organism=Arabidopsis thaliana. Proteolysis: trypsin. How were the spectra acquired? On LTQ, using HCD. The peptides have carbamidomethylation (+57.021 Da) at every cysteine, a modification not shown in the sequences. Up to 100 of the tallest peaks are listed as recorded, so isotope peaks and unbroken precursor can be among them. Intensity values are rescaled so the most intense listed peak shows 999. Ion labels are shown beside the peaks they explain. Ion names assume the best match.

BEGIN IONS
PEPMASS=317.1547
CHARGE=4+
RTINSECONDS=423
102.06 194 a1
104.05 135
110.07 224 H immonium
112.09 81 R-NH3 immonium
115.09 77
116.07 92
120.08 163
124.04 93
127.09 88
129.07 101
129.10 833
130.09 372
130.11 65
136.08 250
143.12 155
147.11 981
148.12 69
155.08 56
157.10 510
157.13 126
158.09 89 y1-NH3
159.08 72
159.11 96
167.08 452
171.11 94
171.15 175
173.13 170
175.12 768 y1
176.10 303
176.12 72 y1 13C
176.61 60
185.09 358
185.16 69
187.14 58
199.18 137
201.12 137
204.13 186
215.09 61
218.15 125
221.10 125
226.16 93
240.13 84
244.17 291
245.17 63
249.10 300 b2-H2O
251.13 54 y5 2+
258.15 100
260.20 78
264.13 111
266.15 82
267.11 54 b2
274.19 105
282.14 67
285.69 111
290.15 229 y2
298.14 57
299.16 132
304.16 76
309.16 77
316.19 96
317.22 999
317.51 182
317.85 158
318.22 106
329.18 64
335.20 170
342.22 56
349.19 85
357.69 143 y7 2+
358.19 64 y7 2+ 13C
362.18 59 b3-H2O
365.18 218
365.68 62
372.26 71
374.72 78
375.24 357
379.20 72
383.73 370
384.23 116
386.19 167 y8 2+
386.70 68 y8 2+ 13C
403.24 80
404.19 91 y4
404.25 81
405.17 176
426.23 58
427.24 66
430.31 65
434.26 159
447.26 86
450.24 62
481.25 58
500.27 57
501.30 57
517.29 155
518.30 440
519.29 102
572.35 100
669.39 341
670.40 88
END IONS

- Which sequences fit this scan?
  EHLDGGRPGGDR
Posterior probability: 99%

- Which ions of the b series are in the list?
  b2.

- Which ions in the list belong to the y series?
  y1, y2, y4, y5, y7 and y8.

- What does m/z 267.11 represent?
  m/z 267.11 is due to b2, that is, the first 2 residues (EH), charge 1+.

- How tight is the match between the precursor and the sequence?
  Theoretical m/z = 317.1550, thus error = -0.9 ppm.